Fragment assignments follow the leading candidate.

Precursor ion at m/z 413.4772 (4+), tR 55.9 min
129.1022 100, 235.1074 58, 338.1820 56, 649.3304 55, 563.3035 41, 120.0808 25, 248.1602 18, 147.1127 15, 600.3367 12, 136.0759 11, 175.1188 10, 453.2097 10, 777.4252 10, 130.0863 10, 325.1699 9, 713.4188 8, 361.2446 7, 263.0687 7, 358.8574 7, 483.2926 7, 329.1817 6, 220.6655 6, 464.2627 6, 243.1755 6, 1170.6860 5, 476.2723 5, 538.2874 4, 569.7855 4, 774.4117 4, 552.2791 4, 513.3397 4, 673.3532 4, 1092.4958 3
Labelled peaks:
y1 +R 175.12
y2 +Y 338.18
y3 +D 453.21
y4 +V 552.28
y5 +P 649.33
y5²⁺ 325.17
y6 +K 777.43
y9²⁺ +M(ox)DV 569.79
b5 513.34
Y immonium 136.08
Proposed peptide: IKATVM(ox)DVKPVDYR (99%)
Modified residues: oxidation on M6; Chemical formula: C73H123N19O22S; Theoretical neutral mass: 1649.8811 Da; Mass error: -0.8 ppm; Cleavages seen: 7 of 13; Taxon: Homo sapiens; Residues the ladder does not order: I1-V5, M6-V8

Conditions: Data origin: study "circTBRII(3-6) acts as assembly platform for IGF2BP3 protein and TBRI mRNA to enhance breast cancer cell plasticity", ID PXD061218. Organism: Homo sapiens. Sample conditions: strain: MDA-MB-231; material: cell lysate; extract: RNA pull-down with biotinylated antisense probe, on-bead tryptic digest. Protein digestion was performed with trypsin. Note that the data were acquired on Orbitrap Exploris 480 with HCD fragmentation.